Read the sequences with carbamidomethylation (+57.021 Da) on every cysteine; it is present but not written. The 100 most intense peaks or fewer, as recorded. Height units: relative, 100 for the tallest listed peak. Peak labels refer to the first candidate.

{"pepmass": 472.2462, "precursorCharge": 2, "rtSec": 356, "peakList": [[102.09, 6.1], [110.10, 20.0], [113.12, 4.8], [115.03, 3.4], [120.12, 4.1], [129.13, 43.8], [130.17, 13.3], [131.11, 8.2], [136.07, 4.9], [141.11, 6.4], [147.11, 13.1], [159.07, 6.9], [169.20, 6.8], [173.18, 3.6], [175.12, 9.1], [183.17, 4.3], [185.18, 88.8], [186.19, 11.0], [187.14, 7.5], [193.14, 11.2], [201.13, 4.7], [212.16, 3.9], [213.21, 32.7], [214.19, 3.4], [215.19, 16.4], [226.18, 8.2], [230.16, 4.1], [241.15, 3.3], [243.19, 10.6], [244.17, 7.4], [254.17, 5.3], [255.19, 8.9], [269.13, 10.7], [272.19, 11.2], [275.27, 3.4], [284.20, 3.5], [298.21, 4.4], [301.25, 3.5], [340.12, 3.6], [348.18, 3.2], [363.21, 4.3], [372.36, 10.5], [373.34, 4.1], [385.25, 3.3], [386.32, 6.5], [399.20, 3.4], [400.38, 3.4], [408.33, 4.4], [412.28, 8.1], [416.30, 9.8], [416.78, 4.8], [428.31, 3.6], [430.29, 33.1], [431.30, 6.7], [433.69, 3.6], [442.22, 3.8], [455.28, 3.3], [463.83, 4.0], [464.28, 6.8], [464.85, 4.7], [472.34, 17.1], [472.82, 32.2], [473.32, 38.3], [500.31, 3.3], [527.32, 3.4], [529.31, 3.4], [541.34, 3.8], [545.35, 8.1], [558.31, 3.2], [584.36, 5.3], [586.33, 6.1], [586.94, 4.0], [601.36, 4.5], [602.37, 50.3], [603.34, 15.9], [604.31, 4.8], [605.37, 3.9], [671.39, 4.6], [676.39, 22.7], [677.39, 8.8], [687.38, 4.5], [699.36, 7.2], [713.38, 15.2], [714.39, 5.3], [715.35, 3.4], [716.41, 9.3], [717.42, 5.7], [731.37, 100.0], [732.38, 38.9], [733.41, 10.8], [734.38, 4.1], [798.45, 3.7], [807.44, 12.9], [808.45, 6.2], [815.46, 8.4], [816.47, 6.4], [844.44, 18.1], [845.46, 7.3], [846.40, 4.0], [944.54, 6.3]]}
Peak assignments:
175.12 → y1 +R
272.19 → y2 +P
430.29 → y4 +GT
545.35 → y5 +D
602.37 → y6 +G
731.37 → y7 +E
844.44 → y8 +L
213.21 → b2 +VL
399.20 → b4 +EG
254.17 → y2-H2O
255.19 → y2-NH3
412.28 → y4-H2O
527.32 → y5-H2O
584.36 → y6-H2O
713.38 → y7-H2O
185.18 → a2
431.30 → y4 13C
603.34 → y6 13C
732.38 → y7 13C
845.46 → y8 13C
Candidate sequences: {"VLEGDGTPR": "firm"}
Modifications: none | Chemical formula: C39H66N12O15 | Monoisotopic mass: 942.4771 Da | Backbone bonds with an ion: 7 of 8 | Species: Nitrosopumilus maritimus | Precursor neutral mass: 942.478 Da

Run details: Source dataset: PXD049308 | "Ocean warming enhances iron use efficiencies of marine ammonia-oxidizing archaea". Source species: Nitrosopumilus maritimus SCM1. Sample details: strain: SCM1; material: whole cells; medium: trace metal clean medium with 1 mM ammonia. The proteins had been digested by trypsin. These spectra were measured on Orbitrap Fusion. Fragment m/z values are accurate only to about 0.5.